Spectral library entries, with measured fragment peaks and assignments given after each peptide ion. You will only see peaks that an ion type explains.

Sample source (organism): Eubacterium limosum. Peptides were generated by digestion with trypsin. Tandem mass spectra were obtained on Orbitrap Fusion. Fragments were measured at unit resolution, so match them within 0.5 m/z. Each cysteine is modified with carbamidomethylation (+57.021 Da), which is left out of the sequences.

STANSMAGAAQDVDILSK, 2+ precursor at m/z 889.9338
988.6[1000] "y9", 1116.8[944] "y11", 1187.7[760] "y12", 917.5[339] "y8", 1117.8[339] "y11 13C"
789.6[292] "y7", 1188.6[259] "y12 13C", 1432.8[257] "b15", 773.4[256] "b9-H2O", 575.5[235] "y5"
989.7[232] "y9 13C", 1433.7[181] "b15 13C", 645.4[167] "b7-H2O", 1318.9[155] "y13", 663.3[150] "b7"
Chance of being right: 99%

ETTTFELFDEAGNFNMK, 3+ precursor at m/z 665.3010
653.5[1000] "y5", 710.3[804] "y6", 643.0[747] "b11++", 781.5[738] "y13++ or y7", 708.0[519] "y12++"
711.3[331] "y6 13C", 634.0[328] "b11-H2O++", 586.9[288] "y10++", 802.1[263] "b14++", 804.3[216] "b7-H2O"
822.3[193] "b7", 392.1[188] "y3", 562.3[151] "b5-H2O", 607.4[143] "b10++", 539.3[142] "y4"
654.3[128] "y5 13C", 415.1[122] "b4-H2O", 969.4[121] "b8", 513.3[110] "y9++", 691.2[100] "b6-H2O"
831.9[100] "y14++", 391.2[89] "y7++", 580.3[87] "b5", 485.3[81] "b8++", 970.4[77] "b8 13C"
951.4[69] "b8-H2O", 858.8[68] "b15++", 823.3[67] "b7 13C", 693.3[64] "y6-NH3", 1025.4[59] "y9"
278.1[57] "y2", 719.5[53] "b13-H2O++", 563.3[53] "b5-H2O 13C"
Chance of being right: 99%

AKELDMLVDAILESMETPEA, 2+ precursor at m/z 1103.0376
1889.8[1000] "b17", 1199.6[947] "b11", 1006.3[644] "y9", 900.4[486] "b8", 1890.7[421] "b17 13C"
1067.3[417] "y19++", 1441.7[387] "b13", 1312.6[354] "b12", 1200.5[349] "b11 13C", 901.5[253] "b8 13C"
1788.7[238] "b16", 801.4[228] "b7", 1442.6[198] "b13 13C", 1528.6[184] "b14", 1529.8[155] "b14 13C"
1305.6[145] "y12", 764.3[144] "y7", 417.1[131] "y4", 1015.5[128] "b9", 1404.5[115] "y13"
1094.1[113] "parent-H2O++", 893.4[107] "y8", 1119.6[103] "y10", 1789.8[102] "b16 13C", 987.4[96] "a9"
1016.5[93] "b9 13C", 1313.8[90] "b12 13C", 1007.2[76] "y9 13C", 875.3[75] "y8-H2O"
Chance of being right: 99%

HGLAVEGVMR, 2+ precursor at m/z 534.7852
525.7[1000] "parent-H2O++", 761.5[855] "y7", 931.6[834] "y9", 874.6[769] "y8", 591.4[472] "y5"
290.3[436] "b3-H2O", 195.1[433] "b2", 690.4[426] "y6", 932.6[377] "y9 13C", 875.5[356] "y8 13C"
462.4[323] "y4", 762.4[296] "y7 13C", 308.2[250] "b3", 379.3[249] "b4", 463.3[110] "y4 13C"
691.4[89] "y6 13C", 288.3[55] "y2-H2O", 351.3[55] "a4", 894.6[53] "b9"
Chance of being right: 99%